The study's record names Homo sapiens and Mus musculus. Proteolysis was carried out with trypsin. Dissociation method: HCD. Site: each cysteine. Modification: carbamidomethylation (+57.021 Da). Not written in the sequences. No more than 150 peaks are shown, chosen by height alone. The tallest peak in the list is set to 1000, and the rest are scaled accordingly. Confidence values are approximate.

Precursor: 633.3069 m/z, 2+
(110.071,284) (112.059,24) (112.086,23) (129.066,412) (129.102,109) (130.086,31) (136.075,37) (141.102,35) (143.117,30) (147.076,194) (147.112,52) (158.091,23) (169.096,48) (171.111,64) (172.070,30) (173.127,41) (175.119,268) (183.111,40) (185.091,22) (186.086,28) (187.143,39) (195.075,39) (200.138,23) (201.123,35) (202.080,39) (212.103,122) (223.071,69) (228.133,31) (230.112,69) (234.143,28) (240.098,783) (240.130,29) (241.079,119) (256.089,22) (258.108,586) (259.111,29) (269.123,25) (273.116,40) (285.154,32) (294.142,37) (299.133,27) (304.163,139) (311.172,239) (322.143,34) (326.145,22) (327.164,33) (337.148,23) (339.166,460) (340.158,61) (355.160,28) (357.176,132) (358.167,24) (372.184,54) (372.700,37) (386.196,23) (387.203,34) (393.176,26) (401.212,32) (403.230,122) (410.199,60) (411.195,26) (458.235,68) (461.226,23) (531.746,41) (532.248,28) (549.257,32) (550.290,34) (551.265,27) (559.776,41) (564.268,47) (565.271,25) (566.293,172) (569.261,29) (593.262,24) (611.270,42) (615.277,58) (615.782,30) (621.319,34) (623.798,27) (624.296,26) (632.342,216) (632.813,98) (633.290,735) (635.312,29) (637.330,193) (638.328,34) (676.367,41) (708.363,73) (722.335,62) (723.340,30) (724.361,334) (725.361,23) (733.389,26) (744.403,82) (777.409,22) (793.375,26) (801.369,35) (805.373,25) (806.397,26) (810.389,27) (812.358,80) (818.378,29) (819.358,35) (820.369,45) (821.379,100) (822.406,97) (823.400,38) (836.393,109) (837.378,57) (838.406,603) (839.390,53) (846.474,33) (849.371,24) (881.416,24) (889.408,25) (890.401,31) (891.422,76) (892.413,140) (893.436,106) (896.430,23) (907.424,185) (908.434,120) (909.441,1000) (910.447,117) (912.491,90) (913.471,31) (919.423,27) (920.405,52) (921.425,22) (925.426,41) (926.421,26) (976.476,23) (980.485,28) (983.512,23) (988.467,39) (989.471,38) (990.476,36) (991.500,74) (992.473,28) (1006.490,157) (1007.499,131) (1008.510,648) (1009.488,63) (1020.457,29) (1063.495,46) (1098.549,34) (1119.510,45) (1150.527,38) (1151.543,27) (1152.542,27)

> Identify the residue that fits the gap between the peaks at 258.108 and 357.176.
The separation is 99.068, consistent with valine (V) at residue mass 99.068.

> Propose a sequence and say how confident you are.
EQVNSM[Oxidation]VDISK 0.90

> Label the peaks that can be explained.
y8 (909.441) | b2-H2O (240.098) | y9 (1008.510) | b2 (258.108) | b3-H2O (339.166) | y8-NH3 (892.413) | b3 (357.176) | b2-NH3 (241.079) | y8 13C (910.447) | y1-H2O (129.102) | y8-H2O (891.422) | y6 (708.363) | a2 (230.112) | b3-NH3 (340.158) | y1 (147.112) | b10 (1119.510) | y10-H2O 2+ (559.776) | y1-NH3 (130.086) | b2 13C (259.111) | y2 (234.143)

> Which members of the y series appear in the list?
y1, y2, y6, y8 and y9.

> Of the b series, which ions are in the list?
b2, b3 and b10.

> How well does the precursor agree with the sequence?
The calculated value is m/z 633.3057, and the resulting error is +1.8 ppm.